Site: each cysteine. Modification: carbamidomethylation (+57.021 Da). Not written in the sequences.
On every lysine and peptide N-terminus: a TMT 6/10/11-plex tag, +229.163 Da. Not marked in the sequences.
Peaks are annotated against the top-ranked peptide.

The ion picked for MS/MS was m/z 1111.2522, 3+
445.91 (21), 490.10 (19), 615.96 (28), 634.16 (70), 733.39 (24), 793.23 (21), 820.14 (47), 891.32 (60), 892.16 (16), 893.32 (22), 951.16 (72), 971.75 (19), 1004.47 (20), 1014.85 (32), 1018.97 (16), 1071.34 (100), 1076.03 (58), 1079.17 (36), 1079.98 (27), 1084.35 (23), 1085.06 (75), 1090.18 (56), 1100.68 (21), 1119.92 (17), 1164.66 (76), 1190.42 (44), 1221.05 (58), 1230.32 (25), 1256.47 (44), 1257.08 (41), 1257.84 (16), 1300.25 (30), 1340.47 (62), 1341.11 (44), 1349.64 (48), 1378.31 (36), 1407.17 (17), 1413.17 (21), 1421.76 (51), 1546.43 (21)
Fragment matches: 490.10: y4 | 634.16: y6 +GS | 733.39: y7 +V | 820.14: y8 +S | 891.32: y9 +A | 1004.47: y10 +I | 1190.42: y12 +AD | 1546.43: y15 +DQL | 445.91: b4^2+ | 615.96: b7^2+ +LLN | 793.23: b10^2+ +PEE | 893.32: b12^2+ +AE | 951.16: b13^2+ +D | 1014.85: b14^2+ +Q | 1071.34: b15^2+ +L | 1164.66: b17^2+ +AD | 1221.05: b18^2+ +I | 1256.47: b19^2+ +A | 1300.25: b20^2+ +S | 1349.64: b21^2+ +V | 1378.31: b22^2+ +G | 1421.76: b23^2+ +S | 1413.17: b23-17^2+ or b23-18^2+ | 892.16: y9 iso1
Possible sequences:
1. SKTDLLNPEEAEDQLADIASVGSPFAR, probability 0.99
Chemical formula: C139[13C]8H237N35[15N]2O50
Mass error: -0.0 ppm
Bond coverage: 14 of 26
From protein: Voltage-dependent P/Q-type calcium channel subunit alpha-1A (Cacna1a, P97445)
Protein's organism: Mus musculus

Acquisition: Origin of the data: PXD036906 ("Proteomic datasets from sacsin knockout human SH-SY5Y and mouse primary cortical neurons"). Source species: Mus musculus. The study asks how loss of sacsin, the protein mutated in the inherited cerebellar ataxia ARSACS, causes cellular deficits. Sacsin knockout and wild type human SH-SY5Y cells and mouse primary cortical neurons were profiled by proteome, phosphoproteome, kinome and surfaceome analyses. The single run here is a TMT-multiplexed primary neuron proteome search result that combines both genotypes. Proteolysis: trypsin. Spectra were acquired by CID fragmentation. MS2 resolution: low (0.5 m/z tolerance).